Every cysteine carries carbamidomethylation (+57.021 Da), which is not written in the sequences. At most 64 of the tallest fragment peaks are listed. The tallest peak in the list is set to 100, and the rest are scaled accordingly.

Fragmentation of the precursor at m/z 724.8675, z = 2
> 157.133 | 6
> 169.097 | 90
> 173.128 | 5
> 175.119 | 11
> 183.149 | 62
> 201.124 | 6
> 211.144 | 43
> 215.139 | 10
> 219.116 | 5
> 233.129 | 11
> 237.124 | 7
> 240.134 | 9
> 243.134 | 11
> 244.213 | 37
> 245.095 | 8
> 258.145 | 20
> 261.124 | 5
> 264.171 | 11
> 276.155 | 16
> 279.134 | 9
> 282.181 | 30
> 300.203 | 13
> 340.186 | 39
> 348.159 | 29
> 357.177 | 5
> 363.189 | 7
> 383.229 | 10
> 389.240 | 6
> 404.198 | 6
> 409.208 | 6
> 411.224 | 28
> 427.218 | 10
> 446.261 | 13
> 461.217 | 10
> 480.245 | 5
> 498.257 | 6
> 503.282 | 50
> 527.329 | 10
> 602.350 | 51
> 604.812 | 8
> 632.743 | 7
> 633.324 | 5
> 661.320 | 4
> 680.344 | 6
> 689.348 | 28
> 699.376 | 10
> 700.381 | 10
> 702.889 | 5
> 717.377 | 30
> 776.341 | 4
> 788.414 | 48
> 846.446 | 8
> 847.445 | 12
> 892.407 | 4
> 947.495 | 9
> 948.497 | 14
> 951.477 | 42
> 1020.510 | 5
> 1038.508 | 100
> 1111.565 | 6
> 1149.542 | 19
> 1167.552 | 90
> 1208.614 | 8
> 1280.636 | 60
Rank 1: APLESYADVGGLEK, near certain
Modified residues: none; Elemental formula: C64H101N15O23; Calculated monoisotopic mass: 1447.7195 Da; Error: +0.7 ppm; Matched intensity: 75%; Backbone bonds with an ion: 12 of 13; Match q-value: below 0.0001; Protein: 26S protease regulatory subunit, putative (EHI_180350, C4M285); Protein positions: 149-162; Protein's organism: Entamoeba histolytica; Stretches of unproven order: E13-K14
Marked peaks: 1038.508 = y10 | 169.097 = b2 | 1167.552 = y11 | 183.149 = int(PL-CO) | 1280.636 = y12 | 602.350 = y6 | 503.282 = y5 | 788.414 = y8 | 211.144 = int(PL) | 951.477 = y9 | 340.186 = int(PLE) | 717.377 = y7 | 282.181 = b3 | 411.224 = b4 | 689.348 = y13^2 | 258.145 = y2-H2O | 1149.542 = y11-H2O | 276.155 = y2 | 446.261 = y4 | 243.134 = int(LE) | 264.171 = b3-H2O | 215.139 = int(LE-CO) | 427.218 = int(PLES) | 383.229 = a4 | 389.240 = y3 | 680.344 = y13-H2O^2 | 498.257 = b5 | 480.245 = b5-H2O | 633.324 = a6 | 357.177 = int(GGLE) | 661.320 = b6

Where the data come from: In terms of species, the sample is from Entamoeba histolytica HM-1:IMSS. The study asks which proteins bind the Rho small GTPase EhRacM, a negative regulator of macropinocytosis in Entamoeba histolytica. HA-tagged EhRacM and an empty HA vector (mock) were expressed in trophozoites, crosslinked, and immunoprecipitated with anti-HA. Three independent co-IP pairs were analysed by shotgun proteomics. Recorded for this sample: strain: HM-1:IMSS; material: trophozoites; genotype: empty vector (pEhEx-HA mock); treatment: DSP crosslinking; medium: BIS medium; extract: anti-HA co-immunoprecipitation eluate. Digestion: trypsin. Analysis was carried out on Orbitrap Fusion Lumos.